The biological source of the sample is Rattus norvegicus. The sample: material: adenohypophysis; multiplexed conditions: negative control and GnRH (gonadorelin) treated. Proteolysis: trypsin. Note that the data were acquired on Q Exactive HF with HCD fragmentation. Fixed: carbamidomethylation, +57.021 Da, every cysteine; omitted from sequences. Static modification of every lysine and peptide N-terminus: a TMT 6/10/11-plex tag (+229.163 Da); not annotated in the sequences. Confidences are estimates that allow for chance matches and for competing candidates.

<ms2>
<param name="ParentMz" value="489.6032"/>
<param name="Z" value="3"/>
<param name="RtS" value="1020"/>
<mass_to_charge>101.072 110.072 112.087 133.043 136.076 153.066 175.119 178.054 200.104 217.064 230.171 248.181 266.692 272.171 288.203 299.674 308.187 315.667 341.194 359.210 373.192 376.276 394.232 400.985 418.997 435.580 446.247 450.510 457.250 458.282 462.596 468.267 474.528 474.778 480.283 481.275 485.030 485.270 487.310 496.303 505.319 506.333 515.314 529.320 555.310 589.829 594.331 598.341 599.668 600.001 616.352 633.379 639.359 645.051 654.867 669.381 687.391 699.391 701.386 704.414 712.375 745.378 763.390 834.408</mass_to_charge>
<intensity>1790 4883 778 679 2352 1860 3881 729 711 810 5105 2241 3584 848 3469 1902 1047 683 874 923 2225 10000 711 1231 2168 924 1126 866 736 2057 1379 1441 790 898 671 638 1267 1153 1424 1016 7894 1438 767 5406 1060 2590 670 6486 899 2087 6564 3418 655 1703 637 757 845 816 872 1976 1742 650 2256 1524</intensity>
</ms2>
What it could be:
1) EVASM[Oxidation]AQEK: 0.99
Modified residues: oxidation on M5; Precursor mass error: +1.7 ppm; Intensity explained: 47%; Bond coverage: 8 of 8; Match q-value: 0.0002; Protein: 2-oxoisovalerate dehydrogenase subunit beta, mitochondrial (Bckdhb, P35738); Residues: 284-292; Organism: Rattus norvegicus; Residues whose order the peaks leave open: none
Ion assignments:
101.072 → imm. Q
200.104 → AQ internal
230.171 → cleaved tag
308.187 → y3-H2O 2+
359.210 → b1
376.276 → y1
458.282 → b2
487.310 → y2-H2O
505.319 → y2
529.320 → b3
598.341 → b4-H2O
616.352 → b4
633.379 → y3
687.391 → y4-NH3
699.391 → b5-CH4SO
704.414 → y4
745.378 → b5-H2O
763.390 → b5